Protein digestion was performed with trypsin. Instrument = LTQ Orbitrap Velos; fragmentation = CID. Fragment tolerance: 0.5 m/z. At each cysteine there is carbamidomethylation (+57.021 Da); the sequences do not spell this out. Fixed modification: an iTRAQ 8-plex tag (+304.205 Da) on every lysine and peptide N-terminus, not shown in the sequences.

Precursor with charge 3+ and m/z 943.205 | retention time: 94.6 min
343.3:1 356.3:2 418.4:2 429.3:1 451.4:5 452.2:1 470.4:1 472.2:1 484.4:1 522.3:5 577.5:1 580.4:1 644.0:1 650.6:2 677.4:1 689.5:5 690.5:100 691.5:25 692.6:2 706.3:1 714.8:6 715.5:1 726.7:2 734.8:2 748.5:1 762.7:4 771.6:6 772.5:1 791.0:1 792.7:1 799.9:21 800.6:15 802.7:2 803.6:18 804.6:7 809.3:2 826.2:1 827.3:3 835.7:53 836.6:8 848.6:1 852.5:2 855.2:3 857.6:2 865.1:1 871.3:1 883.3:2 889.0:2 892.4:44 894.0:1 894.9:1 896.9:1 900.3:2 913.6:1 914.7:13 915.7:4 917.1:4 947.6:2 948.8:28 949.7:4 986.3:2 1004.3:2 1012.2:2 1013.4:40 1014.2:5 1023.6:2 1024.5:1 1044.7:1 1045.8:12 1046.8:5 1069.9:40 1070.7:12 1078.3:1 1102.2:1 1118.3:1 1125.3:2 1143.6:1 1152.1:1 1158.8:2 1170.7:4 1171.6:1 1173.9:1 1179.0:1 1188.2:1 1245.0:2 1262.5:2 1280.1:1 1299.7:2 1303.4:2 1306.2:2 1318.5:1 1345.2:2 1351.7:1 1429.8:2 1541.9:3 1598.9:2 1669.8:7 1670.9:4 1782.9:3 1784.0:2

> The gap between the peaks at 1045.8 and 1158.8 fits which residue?
Gap 113.0: leucine or isoleucine (L/I), residue mass 113.1.

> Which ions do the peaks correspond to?
ion	m/z
y1	451.4
y1 isotope	452.2
y2	522.3
y4	690.5
y4 isotope	691.5
b10-H2O^2+	762.7
b10^2+	771.6
b11^2+	799.9
y5	803.6
y5 isotope	804.6
b12^2+	835.7
b13^2+	892.4
y6-H2O	914.7
y6-H2O isotope	915.7
b14^2+	948.8
b15-H2O^2+	1004.3
b15^2+	1013.4
y7	1045.8
y7 isotope	1046.8
b16^2+	1069.9
y8	1158.8
b7	1170.7
b7 isotope	1171.6
b8	1299.7
b10	1541.9
b12	1669.8
b12 isotope	1670.9
b13	1782.9
b13 isotope	1784.0

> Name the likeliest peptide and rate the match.
LYNNITFEELGALLEIPAAK - 0.99

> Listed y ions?
y1, y2, y4, y5, y7 and y8.